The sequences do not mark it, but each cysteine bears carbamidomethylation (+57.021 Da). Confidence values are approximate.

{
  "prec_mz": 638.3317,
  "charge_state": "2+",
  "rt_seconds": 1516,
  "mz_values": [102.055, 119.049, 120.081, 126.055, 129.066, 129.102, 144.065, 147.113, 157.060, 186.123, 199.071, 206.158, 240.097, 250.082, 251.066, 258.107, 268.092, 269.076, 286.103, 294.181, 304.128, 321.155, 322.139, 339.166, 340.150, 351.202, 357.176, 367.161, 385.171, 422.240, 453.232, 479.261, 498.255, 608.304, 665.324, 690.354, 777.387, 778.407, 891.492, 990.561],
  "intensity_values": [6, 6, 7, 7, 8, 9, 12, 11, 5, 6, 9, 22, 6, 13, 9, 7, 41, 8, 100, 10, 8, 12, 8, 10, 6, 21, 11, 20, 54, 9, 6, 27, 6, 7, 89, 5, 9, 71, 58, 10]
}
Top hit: [Acetyl]-ENVLIGEGAGFK
Posterior probability: 85%
Could also be: nothing close
PTMs: acetylation on the N-terminus | Theoretical neutral mass: 1274.6507 Da | Mass error: -1.4 ppm | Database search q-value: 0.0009 | Organism: Mus musculus | Precursor neutral mass: 1274.649 Da | Residues the ladder does not order: E1-N2
Fragment matches: 102.055 -> immonium E | 120.081 -> immonium F | 129.066 -> int GA | 129.102 -> y(1)-H2O | 144.065 -> a(1) | 147.113 -> y(1) | 258.107 -> a(2) | 268.092 -> b(2)-H2O | 269.076 -> b(2)-NH3 | 286.103 -> b(2) | 294.181 -> y(2) | 351.202 -> y(3) | 357.176 -> a(3) | 367.161 -> b(3)-H2O | 385.171 -> b(3) | 422.240 -> y(4) | 479.261 -> y(5) | 498.255 -> b(4) | 608.304 -> y(6) | 665.324 -> y(7) | 778.407 -> y(8) | 891.492 -> y(9) | 990.561 -> y(10)

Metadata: Species of origin: Mus musculus. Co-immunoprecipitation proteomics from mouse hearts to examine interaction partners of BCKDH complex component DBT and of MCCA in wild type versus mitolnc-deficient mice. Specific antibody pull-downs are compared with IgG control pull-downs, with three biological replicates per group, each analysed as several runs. Sample conditions: genotype: wild type; treatment: IgG control pull-down. Proteolytic enzyme: trypsin. Fragmentation by HCD; spectra measured on Q Exactive.